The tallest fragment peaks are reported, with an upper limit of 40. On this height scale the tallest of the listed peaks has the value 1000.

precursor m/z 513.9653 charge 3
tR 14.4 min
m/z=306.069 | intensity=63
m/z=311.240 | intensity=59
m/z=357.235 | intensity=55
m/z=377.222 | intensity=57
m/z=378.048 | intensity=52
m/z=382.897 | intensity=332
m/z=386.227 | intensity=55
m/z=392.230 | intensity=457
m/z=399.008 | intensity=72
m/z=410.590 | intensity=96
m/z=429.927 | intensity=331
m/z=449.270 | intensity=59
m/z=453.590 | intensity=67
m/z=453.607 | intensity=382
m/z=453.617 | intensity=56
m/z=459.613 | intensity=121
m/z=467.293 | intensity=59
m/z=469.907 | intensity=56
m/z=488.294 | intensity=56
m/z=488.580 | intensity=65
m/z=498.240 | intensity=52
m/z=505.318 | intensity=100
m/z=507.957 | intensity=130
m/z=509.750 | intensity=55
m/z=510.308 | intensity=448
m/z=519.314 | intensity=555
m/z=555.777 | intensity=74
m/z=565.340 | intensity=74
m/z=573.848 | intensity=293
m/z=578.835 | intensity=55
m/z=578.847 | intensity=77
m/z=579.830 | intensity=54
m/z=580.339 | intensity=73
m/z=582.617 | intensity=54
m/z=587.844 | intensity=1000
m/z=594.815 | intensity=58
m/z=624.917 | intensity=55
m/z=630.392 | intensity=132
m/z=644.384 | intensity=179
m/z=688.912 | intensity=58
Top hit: EKRRAVIPSHLAY
Confidence: likely, 80%
Next best: none in contention
Matched peaks: 467.293 -> b8-17^2; 507.957 -> p-18^3; 510.308 -> b9-18^2; 519.314 -> b9^2; 578.835 -> b10-18^2; 587.844 -> b10^2; 644.384 -> b11^2

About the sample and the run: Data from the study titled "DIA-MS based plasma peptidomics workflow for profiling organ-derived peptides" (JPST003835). Organism: Mus musculus. Sample details: material: pancreas; extract: endogenous peptide extract. Was there a digestion step? No, the peptides were measured without protease treatment. Measurements were performed with timsTOF HT as the instrument.